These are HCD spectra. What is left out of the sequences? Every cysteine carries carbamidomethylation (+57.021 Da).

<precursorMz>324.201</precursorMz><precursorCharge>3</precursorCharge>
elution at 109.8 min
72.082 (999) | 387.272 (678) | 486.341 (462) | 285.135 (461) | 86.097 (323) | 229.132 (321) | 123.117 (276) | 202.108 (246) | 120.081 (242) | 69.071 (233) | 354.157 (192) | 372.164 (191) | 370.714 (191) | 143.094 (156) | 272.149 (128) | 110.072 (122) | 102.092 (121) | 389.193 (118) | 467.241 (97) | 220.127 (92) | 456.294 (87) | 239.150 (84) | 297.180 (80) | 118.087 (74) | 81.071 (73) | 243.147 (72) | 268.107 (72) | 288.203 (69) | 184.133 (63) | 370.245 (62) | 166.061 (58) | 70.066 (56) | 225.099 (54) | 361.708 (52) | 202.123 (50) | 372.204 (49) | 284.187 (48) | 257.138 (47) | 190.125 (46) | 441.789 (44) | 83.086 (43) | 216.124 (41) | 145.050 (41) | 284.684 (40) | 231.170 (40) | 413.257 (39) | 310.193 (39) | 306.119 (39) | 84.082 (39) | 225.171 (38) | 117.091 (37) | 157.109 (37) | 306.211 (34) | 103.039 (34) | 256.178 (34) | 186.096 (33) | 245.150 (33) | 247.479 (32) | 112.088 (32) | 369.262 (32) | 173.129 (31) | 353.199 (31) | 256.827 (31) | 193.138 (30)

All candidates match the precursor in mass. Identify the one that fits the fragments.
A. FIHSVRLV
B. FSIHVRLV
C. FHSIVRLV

C = FHSIVRLV. Match counts for b and y ions: 5 for A, 5 for B and 7 for C.

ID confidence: 0.99
Interpreted peaks: 118.087 = y1, 231.170 = y2, 387.272 = y3, 486.341 = y4, 285.135 = b2, 372.164 = b3, 370.714 = b6^2+, 369.262 = y3-H2O, 370.245 = y3-NH3, 354.157 = b3-H2O, 467.241 = b4-H2O, 361.708 = b6-H2O^2+, 257.138 = a2, 225.099 = int(HS), 256.178 = int(VR), 456.294 = int(SIVR), 72.082 = V immonium, 86.097 = L/I immonium, 110.072 = H immonium, 112.088 = R-NH3 immonium, 120.081 = F immonium